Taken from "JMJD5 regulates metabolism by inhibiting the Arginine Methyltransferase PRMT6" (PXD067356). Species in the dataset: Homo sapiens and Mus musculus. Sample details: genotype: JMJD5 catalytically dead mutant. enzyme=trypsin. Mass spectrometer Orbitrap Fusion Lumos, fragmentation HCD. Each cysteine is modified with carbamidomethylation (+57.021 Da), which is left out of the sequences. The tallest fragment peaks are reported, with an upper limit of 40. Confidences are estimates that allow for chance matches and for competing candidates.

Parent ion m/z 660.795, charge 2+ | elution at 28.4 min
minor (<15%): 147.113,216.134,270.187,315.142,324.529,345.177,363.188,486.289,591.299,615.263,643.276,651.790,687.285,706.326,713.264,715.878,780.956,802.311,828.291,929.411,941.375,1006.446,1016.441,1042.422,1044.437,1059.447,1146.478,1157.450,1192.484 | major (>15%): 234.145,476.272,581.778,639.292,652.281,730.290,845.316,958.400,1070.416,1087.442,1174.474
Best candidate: [Carbamyl]-DRNWDDIESK (0.90)
Modifications: carbamylation on the N-terminus; Share of listed intensity explained: 83%; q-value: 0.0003; Observed mass: 1319.575 Da; Stretches of unproven order: N3-W4
Identified fragments:
- y1, 147.113
- y2, 234.145
- y3, 363.188
- y4, 476.272
- y5, 591.299
- y6, 706.326
- y8, 1006.446
- y9++, 581.778
- b2, 315.142
- b4, 615.263
- b5, 730.290
- b6, 845.316
- b7, 958.400
- b8, 1087.442
- b9, 1174.474
- y2-H2O, 216.134
- y3-H2O, 345.177
- b5-NH3, 713.264
- b6-NH3, 828.291
- b7-NH3, 941.375
- b8-NH3, 1070.416
- b9-NH3, 1157.450
- a8, 1059.447
- a9, 1146.478
- precursor-H2O++, 651.790
- precursor-NH3++, 652.281